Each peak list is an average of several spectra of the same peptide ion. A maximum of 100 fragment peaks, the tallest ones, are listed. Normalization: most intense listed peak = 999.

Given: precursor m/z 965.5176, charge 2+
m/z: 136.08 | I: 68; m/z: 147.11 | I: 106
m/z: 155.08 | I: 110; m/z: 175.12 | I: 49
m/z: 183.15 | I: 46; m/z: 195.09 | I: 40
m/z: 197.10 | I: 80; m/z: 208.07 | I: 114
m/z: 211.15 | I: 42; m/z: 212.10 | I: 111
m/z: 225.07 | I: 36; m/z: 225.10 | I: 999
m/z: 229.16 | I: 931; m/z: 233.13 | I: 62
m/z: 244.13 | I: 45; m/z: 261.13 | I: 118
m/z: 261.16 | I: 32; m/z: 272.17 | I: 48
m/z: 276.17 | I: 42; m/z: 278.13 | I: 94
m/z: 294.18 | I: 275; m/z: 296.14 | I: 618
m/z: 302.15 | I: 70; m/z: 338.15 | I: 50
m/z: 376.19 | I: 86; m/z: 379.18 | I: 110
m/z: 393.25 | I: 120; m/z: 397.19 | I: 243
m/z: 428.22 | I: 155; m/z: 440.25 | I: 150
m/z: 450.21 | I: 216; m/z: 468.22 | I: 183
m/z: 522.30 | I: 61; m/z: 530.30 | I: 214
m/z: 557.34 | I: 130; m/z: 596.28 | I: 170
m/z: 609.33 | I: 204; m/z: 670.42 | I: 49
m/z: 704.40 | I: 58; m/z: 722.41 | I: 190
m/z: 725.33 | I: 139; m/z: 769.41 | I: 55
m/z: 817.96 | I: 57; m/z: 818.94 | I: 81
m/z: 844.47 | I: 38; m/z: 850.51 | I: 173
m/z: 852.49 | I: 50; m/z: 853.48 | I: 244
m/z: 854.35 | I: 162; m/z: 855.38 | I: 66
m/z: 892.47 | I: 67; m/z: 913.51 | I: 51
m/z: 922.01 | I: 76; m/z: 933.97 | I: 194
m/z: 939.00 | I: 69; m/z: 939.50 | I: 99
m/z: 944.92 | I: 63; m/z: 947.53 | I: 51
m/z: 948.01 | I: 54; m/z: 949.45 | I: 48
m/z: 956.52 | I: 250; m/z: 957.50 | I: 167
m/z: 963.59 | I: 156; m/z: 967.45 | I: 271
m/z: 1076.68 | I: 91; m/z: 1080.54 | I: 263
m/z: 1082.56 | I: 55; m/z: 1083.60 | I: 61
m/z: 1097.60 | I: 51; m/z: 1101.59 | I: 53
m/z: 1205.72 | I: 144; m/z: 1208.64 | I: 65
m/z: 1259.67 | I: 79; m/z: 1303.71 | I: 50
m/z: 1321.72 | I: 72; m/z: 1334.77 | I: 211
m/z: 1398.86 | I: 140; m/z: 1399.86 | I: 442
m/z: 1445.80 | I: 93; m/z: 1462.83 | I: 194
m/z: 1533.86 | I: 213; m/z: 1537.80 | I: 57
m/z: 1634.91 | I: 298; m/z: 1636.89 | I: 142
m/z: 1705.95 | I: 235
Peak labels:
b_2: 225.10
b_3: 296.14
y_14: 1634.91
y_2: 294.18
b_9: 967.45
b_10: 1080.54
parent-H2O(2+): 956.52
y_15(2+): 853.48
b_4: 397.19
y_15: 1705.95
b_5-H2O: 450.21
y_13: 1533.86
y_11: 1334.77
y_5: 609.33
y_12: 1462.83
y_6: 722.41
b_5: 468.22
y_7: 850.51
b_6: 596.28
y_8: 963.59
y_10: 1205.72
b_7: 725.33
y_3: 393.25
b_4-H2O: 379.18
y_1: 147.11
b_3-H2O: 278.13
y_12-NH3: 1445.80
y_9: 1076.68
internal EVF: 376.19
b_15(2+): 818.94
a_2: 197.10
y_16(2+): 922.01
b_12: 1321.72
b_16(2+): 892.47
b_11: 1208.64
y_4: 522.30
y_6-H2O: 704.40
y_14(2+): 817.96
b_14: 1537.80
b_14(2+): 769.41
b_12-H2O: 1303.71
b_9-H2O: 949.45
internal ATA: 244.13
y_2-H2O: 276.17
y_15-H2O(2+): 844.47
Leading candidate: SHATAQEEILKLSEVFK [99%]
Modifications: none | Chemical formula: C86H140N22O28 | Calculated mass: 1929.0207 Da | Source protein: RNA polymerase sigma factor RpoD (rpoD, P00579) | Protein positions: 241-257 | Organism: Escherichia coli

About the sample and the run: Sample from Escherichia coli. Fragmentation: HCD.